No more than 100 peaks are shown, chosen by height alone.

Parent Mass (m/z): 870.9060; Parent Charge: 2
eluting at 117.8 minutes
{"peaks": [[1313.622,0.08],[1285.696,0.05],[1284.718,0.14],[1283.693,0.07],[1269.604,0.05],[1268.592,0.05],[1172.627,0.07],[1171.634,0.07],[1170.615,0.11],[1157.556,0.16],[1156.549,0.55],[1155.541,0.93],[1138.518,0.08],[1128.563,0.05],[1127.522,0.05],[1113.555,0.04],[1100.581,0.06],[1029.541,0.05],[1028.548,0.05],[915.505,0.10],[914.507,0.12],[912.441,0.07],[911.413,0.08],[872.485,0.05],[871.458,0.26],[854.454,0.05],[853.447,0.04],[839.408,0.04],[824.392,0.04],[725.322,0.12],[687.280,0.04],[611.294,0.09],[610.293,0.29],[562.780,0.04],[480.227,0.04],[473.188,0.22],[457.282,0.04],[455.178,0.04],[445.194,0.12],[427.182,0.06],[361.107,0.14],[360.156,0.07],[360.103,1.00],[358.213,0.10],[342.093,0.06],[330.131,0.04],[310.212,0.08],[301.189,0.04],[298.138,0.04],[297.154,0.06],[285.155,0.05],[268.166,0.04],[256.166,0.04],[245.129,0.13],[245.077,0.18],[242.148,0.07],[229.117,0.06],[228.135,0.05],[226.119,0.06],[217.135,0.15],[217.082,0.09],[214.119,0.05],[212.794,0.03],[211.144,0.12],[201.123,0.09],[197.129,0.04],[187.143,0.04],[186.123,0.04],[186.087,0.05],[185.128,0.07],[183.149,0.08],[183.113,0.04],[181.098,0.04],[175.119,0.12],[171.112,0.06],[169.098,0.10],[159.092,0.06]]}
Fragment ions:
* 360.103 = b3
* 1155.541 = y11
* 1156.549 = y11 M+1
* 610.293 = y6
* 473.188 = b4
* 245.077 = b2
* 1157.556 = y11 M+2
* 217.135 = internal-PF-CO
* 361.107 = b3 M+1
* 245.129 = internal-PF
* 725.322 = y7
* 445.194 = a4
* 211.144 = internal-IP
* 175.119 = y1
* 358.213 = internal-IPF
* 201.123 = internal-DL-CO
* 611.294 = y6 M+1
* 217.082 = a2
* 911.413 = y9
* 183.149 = internal-IP-CO
* 1138.518 = y11-NH3
* 342.093 = b3-H2O
* 229.117 = internal-DL
* 824.392 = y8
* 455.178 = b4-H2O
Leading candidate: DEDLIPFSVN[+0.9840]GGSSFR, probability 0.99
Mods: deamidation on N10 | Molecular formula: C76H113N19O28 | Calculated mass: 1739.8002 Da | Intensity explained: 61% | Bonds covered: 9 of 15 | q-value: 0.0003 | Source protein: CNP1-like uncharacterized domain-containing protein (Rmet_3102, Q1LIQ2) | Residues: 75-90 | Precursor neutral mass: 1739.797 Da

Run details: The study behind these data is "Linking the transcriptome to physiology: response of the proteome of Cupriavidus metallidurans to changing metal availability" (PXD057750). The sample was obtained from Cupriavidus metallidurans CH34. Sample details: medium: Tris-buffered mineral salt medium with sodium gluconate. Proteins were subjected to digestion with trypsin. Acquisition: HCD on Orbitrap Exploris 480.